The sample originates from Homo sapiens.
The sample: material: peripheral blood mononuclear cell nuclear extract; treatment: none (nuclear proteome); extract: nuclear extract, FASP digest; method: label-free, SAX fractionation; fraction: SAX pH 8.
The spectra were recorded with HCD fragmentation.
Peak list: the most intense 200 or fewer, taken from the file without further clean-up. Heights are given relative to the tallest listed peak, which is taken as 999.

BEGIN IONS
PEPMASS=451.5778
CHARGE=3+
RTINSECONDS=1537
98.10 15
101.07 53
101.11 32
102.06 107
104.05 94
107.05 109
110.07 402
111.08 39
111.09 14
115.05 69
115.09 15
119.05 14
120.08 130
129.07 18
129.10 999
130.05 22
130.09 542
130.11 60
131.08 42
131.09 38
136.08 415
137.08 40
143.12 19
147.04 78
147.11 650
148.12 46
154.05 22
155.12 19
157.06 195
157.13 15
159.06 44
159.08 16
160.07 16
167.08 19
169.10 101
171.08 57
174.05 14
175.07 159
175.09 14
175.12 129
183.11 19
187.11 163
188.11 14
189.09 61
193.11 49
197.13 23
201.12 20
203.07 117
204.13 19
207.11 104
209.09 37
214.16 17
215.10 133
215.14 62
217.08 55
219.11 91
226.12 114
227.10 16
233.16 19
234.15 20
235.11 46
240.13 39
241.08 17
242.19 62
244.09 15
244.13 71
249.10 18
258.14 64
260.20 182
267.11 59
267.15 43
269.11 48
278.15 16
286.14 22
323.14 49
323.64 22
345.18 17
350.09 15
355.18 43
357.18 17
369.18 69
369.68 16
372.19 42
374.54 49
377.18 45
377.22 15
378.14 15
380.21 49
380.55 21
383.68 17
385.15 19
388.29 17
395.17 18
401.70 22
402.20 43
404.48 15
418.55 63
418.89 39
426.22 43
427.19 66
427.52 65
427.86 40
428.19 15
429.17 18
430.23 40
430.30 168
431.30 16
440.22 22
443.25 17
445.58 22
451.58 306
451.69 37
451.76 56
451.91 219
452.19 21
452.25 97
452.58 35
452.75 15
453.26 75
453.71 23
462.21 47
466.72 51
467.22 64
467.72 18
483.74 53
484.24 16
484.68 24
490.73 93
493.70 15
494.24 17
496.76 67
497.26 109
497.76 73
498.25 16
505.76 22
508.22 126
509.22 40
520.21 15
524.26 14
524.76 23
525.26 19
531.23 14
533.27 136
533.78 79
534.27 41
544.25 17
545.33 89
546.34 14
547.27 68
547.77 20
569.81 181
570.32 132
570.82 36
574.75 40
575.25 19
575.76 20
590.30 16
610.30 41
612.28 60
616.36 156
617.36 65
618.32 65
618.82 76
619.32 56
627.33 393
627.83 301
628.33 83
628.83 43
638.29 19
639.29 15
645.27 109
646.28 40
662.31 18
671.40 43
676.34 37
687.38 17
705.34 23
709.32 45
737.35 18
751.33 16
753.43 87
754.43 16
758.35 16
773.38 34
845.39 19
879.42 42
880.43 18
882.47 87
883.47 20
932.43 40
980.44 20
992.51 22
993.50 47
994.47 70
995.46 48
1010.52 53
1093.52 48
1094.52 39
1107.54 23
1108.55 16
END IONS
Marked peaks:
147.11,y1 +K
260.20,y2 +L
430.30,y4 +GL
545.33,y5 +D
616.36,y6 +A
753.43,y7 +H
377.22,y7++
882.47,y8 +E
1010.52,y9 +Q
505.76,y9++
569.81,y10++ +K
380.21,y10+++
627.33,y11++ +D
418.55,y11+++
215.10,b2 +VD
737.35,b6
369.18,b6++
462.21,b8++ +AD
980.44,b9 +G
490.73,b9++
1093.52,b10 +L
547.27,b10++
129.10,y1-H2O
130.09,y1-NH3
242.19,y2-H2O
992.51,y9-H2O
993.50,y9-NH3
496.76,y9-H2O++
497.26,y9-NH3++
618.32,y11-H2O++
618.82,y11-NH3++
187.11,a2
445.58,parent-H2O+++
451.58,parent+++
244.09,int ADG
244.13,int DK
286.14,int DGL
357.18,int ADGL
372.19,int DKQ
395.17,int QEH
101.07,immonium Q
101.11,immonium K
102.06,immonium E
110.07,immonium H
111.08,immonium H M+1
130.11,y1-H2O M+1
131.09,y1-NH3 M+1
148.12,y1 M+1
188.11,a2 M+1
369.68,b6++ M+1
380.55,y10+++ M+1
418.89,y11+++ M+1
431.30,y4 M+1
451.91,parent+++ M+1
452.25,parent+++ M+2
497.76,y9-NH3++ M+1
546.34,y5 M+1
547.77,b10++ M+1
570.32,y10++ M+1
570.82,y10++ M+2
617.36,y6 M+1
619.32,y11-NH3++ M+1
627.83,y11++ M+1
628.33,y11++ M+2
628.83,y11++ M+3
754.43,y7 M+1
1094.52,b10 M+1
Assignment: VDKQEHADGLLK (0.99)
Modifications: none
Molecular formula: C58H97N17O20
Mass error: +1.5 ppm
Share of listed intensity explained: 56%
Cleavages seen: 11 of 11
From protein: Probable ATP-dependent RNA helicase DDX46 (DDX46, Q7L014)
Species: Homo sapiens
Measured neutral mass: 1351.712 Da
Residues the ladder does not order: none